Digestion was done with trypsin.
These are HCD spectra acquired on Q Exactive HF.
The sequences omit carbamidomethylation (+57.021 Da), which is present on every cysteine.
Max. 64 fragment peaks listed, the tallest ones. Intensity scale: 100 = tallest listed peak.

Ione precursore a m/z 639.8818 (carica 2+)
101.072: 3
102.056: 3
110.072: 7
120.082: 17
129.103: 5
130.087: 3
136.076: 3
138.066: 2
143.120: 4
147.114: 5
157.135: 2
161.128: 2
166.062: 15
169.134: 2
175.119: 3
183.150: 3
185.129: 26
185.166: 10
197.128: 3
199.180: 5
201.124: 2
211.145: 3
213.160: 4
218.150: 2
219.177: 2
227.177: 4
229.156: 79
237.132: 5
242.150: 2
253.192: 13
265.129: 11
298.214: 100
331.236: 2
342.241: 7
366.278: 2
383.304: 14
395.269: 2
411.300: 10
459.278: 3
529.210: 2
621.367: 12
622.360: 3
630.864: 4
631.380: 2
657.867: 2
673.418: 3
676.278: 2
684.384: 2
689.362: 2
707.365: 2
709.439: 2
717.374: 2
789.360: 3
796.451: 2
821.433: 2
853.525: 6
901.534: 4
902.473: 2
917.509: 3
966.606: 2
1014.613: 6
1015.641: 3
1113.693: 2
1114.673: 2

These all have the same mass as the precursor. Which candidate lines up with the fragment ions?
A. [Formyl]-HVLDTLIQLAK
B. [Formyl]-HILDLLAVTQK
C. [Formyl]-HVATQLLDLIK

Choice A, [Formyl]-HVLDTLIQLAK. b and y ion matches: 9 for A, 3 for B and 5 for C.

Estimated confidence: 90%
Fragment annotation:
- 166.062: b1+
- 265.129: b2+
- 110.072: imm. H
- 1014.613: y9+
- 129.103: y1-H2O+
- 147.114: y1+
- 237.132: a2+
- 630.864: precursor-H2O++
- 901.534: y8+
- 101.072: imm. Q
- 130.087: y1-NH3+
- 201.124: y2-NH3+
- 689.362: b6-H2O+
- 1113.693: y10+
- 218.150: y2+
- 138.066: a1+
- 331.236: y3+
- 707.365: b6+